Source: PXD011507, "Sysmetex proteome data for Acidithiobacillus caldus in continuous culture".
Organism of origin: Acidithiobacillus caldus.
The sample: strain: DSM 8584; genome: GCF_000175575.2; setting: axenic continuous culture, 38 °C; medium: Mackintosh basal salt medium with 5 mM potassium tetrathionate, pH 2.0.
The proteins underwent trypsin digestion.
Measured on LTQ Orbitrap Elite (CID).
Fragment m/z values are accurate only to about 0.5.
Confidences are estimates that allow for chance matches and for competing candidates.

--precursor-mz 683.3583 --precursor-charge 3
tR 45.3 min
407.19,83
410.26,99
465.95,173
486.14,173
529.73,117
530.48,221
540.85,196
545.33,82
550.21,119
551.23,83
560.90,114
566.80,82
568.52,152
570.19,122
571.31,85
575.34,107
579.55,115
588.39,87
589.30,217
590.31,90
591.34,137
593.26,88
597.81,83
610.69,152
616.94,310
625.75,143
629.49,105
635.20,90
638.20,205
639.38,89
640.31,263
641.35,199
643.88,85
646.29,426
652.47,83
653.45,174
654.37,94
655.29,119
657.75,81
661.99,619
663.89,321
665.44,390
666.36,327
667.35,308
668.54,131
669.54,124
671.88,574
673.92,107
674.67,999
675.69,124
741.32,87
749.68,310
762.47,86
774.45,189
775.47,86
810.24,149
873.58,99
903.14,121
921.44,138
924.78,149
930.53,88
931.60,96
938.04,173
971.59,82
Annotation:
589.30 → y5
774.45 → y7
873.58 → y8
741.32 → y14++
810.24 → y15++
924.78 → y18++
588.39 → b12++
590.31 → y5 M+1
775.47 → y7 M+1
Rank 1: LSGGDHLHTGTVVGKLEGDR, probability 0.90
Mods: none | Molecular formula: C86H142N28O30 | Precursor error: +4.1 ppm | Matched intensity: 10% | Bond coverage: 6 of 19 | Species: Acidithiobacillus caldus | Order not fixed by the main ion series: L1-S2, G3-D5, L7-V12, G14-K15, L16-R20